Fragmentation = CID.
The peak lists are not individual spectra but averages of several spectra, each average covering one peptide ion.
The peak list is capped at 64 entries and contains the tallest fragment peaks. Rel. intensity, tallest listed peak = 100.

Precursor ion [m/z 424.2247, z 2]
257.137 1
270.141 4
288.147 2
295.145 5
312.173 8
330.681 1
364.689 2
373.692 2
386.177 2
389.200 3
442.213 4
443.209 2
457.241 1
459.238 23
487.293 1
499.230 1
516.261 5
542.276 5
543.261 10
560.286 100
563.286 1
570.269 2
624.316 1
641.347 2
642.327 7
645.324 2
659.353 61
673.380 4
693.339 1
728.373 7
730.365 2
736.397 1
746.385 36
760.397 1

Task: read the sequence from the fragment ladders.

Precursor m/z = 424.2247, charge = 2+, neutral mass = 846.435 Da.

y series read C-terminus first; origin at water plus a proton (19.018):
y2 312.173: +293.155 = a mass that would fit H + R
y3 459.238: +147.065 = F
y4 560.286: +101.048 = T
y5 659.353: +99.067 = V
y6 746.385: +87.032 = S
End of the y ladder to MH+: 101.06 = T

b ions read from the N-terminal end; the starting point is a proton (1.007):
b? 288.147: +287.140 = a mass that would fit M + R, or T + W
b? 389.200: +101.053 = T
Remaining mass between the last b ion and MH+ - H2O: 440.23 = a gap of unknown composition

These singly charged ions give only part of the sequence: TSVTF(293.155 Da).

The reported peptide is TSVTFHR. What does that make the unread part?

293.155: HR, 293.160 by calculation
Whole peptide: calculated 846.435 Da, measured 846.435.

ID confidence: 99%
Marked peaks:
  270.141 b3-H2O
  288.147 b3
  295.145 y2-NH3
  312.173 y2
  364.689 y6-H2O++
  373.692 y6++
  386.177 int(TFH)
  389.200 b4
  442.213 y3-NH3
  443.209 y3-NH3 iso1
  459.238 y3
  542.276 y4-H2O
  543.261 y4-NH3
  560.286 y4
  641.347 y5-H2O
  642.327 y5-NH3
  659.353 y5
  728.373 y6-H2O
  746.385 y6